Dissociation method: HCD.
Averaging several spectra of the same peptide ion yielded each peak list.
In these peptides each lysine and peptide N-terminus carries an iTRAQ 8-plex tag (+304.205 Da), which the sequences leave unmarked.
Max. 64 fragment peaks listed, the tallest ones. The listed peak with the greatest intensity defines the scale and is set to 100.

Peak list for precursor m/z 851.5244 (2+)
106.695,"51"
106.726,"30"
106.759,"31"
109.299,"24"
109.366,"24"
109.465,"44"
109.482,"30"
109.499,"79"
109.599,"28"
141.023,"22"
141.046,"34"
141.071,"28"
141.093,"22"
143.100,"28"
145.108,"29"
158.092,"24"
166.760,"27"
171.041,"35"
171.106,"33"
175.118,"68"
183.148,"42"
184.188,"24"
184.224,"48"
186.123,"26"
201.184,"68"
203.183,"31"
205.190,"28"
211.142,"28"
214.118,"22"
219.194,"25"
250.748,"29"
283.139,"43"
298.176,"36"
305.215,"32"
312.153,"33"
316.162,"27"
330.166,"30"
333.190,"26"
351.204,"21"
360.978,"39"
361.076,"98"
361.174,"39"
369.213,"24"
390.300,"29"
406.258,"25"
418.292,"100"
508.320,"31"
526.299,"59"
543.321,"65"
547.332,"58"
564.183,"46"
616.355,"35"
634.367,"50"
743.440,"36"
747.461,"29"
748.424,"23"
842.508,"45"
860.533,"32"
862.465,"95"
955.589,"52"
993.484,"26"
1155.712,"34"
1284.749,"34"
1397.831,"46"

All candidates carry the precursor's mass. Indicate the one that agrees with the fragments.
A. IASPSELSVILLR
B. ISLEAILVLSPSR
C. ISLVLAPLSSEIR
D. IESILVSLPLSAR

The answer is IESILVSLPLSAR, option D.

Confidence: very strong
Matched peaks:
y1-NH3 158.092
y1 175.118
int SLP 298.176
intact tag 305.215
int ESI-H2O 312.153
y3-NH3 316.162
int ESI 330.166
y3 333.190
int PLSA 369.213
a1 390.300
b1 418.292
y5-NH3 526.299
y5 543.321
b2 547.332
b3-H2O 616.355
b3 634.367
y7 743.440
b4 747.461
y8 842.508
b5 860.533
y9 955.589
y11 1155.712
y12 1284.749